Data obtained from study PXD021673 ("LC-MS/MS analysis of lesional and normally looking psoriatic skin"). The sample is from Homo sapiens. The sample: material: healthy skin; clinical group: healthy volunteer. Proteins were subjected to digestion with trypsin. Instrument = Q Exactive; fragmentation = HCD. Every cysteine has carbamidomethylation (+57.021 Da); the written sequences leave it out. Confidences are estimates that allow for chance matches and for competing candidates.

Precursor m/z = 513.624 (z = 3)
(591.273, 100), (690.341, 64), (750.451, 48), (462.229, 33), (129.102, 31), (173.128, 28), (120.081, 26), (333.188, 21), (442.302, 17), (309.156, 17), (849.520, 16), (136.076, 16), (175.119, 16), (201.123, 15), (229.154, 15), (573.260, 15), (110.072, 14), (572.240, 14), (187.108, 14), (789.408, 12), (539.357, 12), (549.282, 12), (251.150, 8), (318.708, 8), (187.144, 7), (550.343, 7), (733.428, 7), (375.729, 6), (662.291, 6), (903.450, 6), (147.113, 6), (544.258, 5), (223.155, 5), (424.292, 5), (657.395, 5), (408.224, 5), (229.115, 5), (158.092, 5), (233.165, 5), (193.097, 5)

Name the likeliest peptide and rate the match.
SLKLPPNVVEESAR
Reliability: 99%

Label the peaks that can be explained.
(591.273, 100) [y5], (690.341, 64) [y6], (750.451, 48) [b7], (462.229, 33) [y4], (129.102, 31) [n/a], (173.128, 28) [a2], (120.081, 26) [n/a], (333.188, 21) [y3], (442.302, 17) [b4], (309.156, 17) [internal-PPN], (849.520, 16) [b8], (136.076, 16) [n/a], (175.119, 16) [y1], (201.123, 15) [b2], (229.154, 15) [n/a], (573.260, 15) [y5-H2O], (110.072, 14) [n/a], (572.240, 14) [n/a], (187.108, 14) [n/a], (789.408, 12) [y7], (539.357, 12) [b5], (549.282, 12) [y10++], (251.150, 8) [n/a], (318.708, 8) [b6++], (187.144, 7) [n/a], (550.343, 7) [n/a], (733.428, 7) [b7-NH3], (375.729, 6) [b7++], (662.291, 6) [n/a], (903.450, 6) [y8], (147.113, 6) [n/a], (544.258, 5) [n/a], (223.155, 5) [n/a], (424.292, 5) [b4-H2O], (657.395, 5) [n/a], (408.224, 5) [internal-PPNV], (229.115, 5) [n/a], (158.092, 5) [y1-NH3], (233.165, 5) [n/a], (193.097, 5) [n/a]

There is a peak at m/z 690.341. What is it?
m/z 690.341: y6, the last 6 residues (VEESAR), charge 1+.

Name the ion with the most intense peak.
m/z 591.273 corresponds to y5, i.e. the last 5 residues (EESAR), charge 1+.

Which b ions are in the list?
b2, b4, b5, b6, b7 and b8.